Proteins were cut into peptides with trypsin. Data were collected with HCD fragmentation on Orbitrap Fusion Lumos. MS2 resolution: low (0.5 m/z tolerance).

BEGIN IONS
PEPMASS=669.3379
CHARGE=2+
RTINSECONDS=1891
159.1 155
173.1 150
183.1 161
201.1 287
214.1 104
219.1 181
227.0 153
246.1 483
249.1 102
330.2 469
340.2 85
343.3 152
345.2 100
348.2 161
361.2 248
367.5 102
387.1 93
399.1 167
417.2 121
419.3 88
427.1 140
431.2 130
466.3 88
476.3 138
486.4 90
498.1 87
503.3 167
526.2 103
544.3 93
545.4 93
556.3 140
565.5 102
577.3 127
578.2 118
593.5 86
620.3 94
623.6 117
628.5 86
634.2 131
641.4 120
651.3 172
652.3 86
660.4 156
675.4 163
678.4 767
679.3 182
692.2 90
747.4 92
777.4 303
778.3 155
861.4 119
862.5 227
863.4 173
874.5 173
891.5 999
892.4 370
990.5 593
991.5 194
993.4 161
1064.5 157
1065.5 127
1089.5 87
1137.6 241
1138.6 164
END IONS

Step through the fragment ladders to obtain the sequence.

Neutral precursor mass: 1336.661 Da, from m/z 669.3379 at charge 2+.

In the y series, reading runs from the C-terminus and begins at water plus a proton (19.018):
y2 246.1: +227.1 = perhaps A + R, or K/Q + V, or L/I + N (order unknown)
y3 361.2: +115.1 = D
y4 476.3: +115.1 = D
y5 577.3: +101.0 = T
y6 678.4: +101.1 = T
y7 777.4: +99.0 = V
y8 891.5: +114.1 = N
y9 990.5: +99.0 = V
y10 1137.6: +147.1 = F
Whole peptide (MH+) minus the last y ion: 200.1 = perhaps A + E, or C + P, or L/I + S, or T + V (order unknown)

Start at 1.007 (a proton) and follow the b series from the N-terminus:
b2 201.1: +200.1 = perhaps A + E, or C + P, or L/I + S, or T + V (order unknown)
b3 348.2: +147.1 = F
b? 862.5: +514.3 = an open gap

These singly charged ions give only part of the sequence: [200.1 Da]FVNVTTDD[227.1 Da].

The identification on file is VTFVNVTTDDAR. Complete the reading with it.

200.1 Da is VT, whose residues add up to 200.116.
227.1 Da is AR, whose residues add up to 227.138.
The peptide's calculated mass is 1336.662 Da.

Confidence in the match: confident, 99%
Peak assignments: 246.1 = y2; 361.2 = y3; 476.3 = y4; 577.3 = y5; 678.4 = y6; 777.4 = y7; 891.5 = y8; 990.5 = y9; 1137.6 = y10; 201.1 = b2; 348.2 = b3; 862.5 = b8; 874.5 = y8-17; 183.1 = b2-18; 330.2 = b3-18; 544.3 = b5-17; 173.1 = a2; 419.3 = a4; 1064.5 = a10; 679.3 = y6 13C; 778.3 = y7 13C; 892.4 = y8 13C; 991.5 = y9 13C; 1138.6 = y10 13C